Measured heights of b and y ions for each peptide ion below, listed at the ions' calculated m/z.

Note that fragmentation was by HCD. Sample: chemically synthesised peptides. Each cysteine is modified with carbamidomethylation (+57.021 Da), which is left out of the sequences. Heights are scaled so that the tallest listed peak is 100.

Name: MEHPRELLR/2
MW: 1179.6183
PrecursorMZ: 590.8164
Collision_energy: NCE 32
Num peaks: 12
175.119 57 y1
261.090 5 b2
392.245 20 y6(2+)
398.149 29 b3
401.287 11 y3
460.775 100 y7(2+)
525.296 4 y8(2+)
530.330 5 y4
780.346 9 b6
783.484 10 y6
893.430 8 b7
1006.514 29 b8

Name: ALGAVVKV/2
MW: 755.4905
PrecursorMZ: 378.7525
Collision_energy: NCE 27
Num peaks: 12
118.086 2 y1
185.128 32 b2
242.150 11 b3
246.181 32 y2
313.187 3 b4
343.234 6 y7(2+)
345.250 17 y3
412.255 2 b5
444.318 10 y4
515.355 8 y5
572.377 100 y6
685.461 5 y7

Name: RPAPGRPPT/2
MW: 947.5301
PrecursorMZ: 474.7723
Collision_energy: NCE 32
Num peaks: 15
217.118 26 y2
254.161 10 b2
312.677 18 y6(2+)
314.171 95 y3
318.190 35 b6(2+)
325.198 9 b3
366.717 3 b7(2+)
396.722 10 y8(2+)
415.243 6 b8(2+)
479.272 18 b5
527.294 2 y5
624.346 37 y6
635.374 15 b6
695.383 14 y7
792.436 100 y8

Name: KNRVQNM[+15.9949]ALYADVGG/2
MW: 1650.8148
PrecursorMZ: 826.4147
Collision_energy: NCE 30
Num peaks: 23
133.061 2 y2
232.129 8 y3
347.156 2 y4
399.246 3 b3
418.193 3 y5
444.229 3 b7(2+)
479.748 17 b8(2+)
498.315 3 b4
536.290 29 b9(2+)
581.257 4 y6
617.822 27 b10(2+)
626.373 8 b5
653.340 16 b11(2+)
710.854 100 b12(2+)
740.416 3 b6
760.388 16 b13(2+)
788.899 4 b14(2+)
887.452 5 b7
958.489 7 b8
1071.573 16 b9
1234.636 5 b10
1305.673 2 b11
1420.700 3 b12

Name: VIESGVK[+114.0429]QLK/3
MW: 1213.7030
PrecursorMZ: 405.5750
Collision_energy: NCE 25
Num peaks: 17
147.113 51 y1
213.160 70 b2
260.197 25 y2
315.700 12 y4(2+)
342.202 8 b3
365.235 13 y5(2+)
388.255 36 y3
393.745 27 y6(2+)
437.261 53 y7(2+)
486.256 13 b5
501.783 35 y8(2+)
558.325 47 y9(2+)
630.393 100 y4
729.462 14 y5
786.483 48 y6
873.515 69 y7
1002.558 16 y8

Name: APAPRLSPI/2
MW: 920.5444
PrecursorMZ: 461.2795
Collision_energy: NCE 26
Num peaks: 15
169.097 31 b2
229.155 33 y2
240.134 13 b3
316.187 3 y3
341.716 2 y6(2+)
347.206 4 b7(2+)
377.235 3 y7(2+)
395.732 6 b8(2+)
425.761 100 y8(2+)
585.372 1 y5
606.372 2 b6
682.425 57 y6
693.404 32 b7
753.462 46 y7
850.515 10 y8

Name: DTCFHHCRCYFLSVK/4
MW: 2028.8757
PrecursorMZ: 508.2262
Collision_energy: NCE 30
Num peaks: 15
147.113 50 y1
217.082 15 b2
246.181 14 y2
333.213 24 y3
446.297 18 y4
457.222 13 y10(3+)
502.908 23 y11(3+)
551.931 29 y12(3+)
605.274 100 y13(3+)
616.799 20 y9(2+)
638.957 20 y14(3+)
685.329 43 y10(2+)
719.266 7 b10(2+)
753.858 18 y11(2+)
792.800 3 b11(2+)

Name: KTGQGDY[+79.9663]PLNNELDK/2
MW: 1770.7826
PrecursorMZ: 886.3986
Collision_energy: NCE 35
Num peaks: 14
147.113 72 y1
230.150 11 b2
262.140 98 y2
375.224 64 y3
504.266 16 y4
587.278 51 b6
618.309 46 y5
699.290 15 b12(2+)
732.352 57 y6
830.308 100 b7
942.489 90 y8
1040.445 41 b9
1268.531 20 b11
1357.567 23 y11